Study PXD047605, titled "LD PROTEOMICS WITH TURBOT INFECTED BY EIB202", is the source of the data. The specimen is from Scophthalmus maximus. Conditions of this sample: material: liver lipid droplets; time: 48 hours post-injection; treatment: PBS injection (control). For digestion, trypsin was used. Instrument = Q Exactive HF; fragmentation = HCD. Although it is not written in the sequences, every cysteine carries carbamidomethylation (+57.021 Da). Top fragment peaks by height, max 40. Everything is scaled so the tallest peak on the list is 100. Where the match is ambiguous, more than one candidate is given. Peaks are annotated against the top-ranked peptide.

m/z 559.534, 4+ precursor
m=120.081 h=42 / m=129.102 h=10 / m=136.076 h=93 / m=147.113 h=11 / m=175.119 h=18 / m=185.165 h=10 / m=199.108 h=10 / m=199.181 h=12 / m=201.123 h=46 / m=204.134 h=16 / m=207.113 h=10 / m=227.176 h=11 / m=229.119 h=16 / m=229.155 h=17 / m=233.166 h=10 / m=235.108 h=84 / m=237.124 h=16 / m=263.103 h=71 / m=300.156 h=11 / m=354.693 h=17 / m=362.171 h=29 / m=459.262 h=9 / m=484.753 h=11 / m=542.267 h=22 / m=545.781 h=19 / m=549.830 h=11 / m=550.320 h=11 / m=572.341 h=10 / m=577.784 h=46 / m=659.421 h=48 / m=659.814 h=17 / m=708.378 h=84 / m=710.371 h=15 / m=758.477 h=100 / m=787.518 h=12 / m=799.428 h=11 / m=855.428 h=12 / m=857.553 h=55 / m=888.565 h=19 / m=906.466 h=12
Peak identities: 175.119 (y(1)) | 708.378 (y(6)) | 354.693 (y(6)++) | 855.428 (y(7)) | 484.753 (y(8)++) | 542.267 (y(9)++) | 577.784 (y(10)++) | 199.108 (b(2)) | 459.262 (b(4)) | 572.341 (b(5)) | 799.428 (b(8)-H2O) | 300.156 (int(ADL)) | 120.081 (F immonium) | 136.076 (Y immonium)
Call: TPFLLSGTTYADLM[Oxidation]PHDLAR [90%]
Modified residues: oxidation on M14
Formula: C100H155N25O31S
Calculated monoisotopic mass: 2234.1042 Da
Intensity explained: 37%
Bonds covered: 9 of 19
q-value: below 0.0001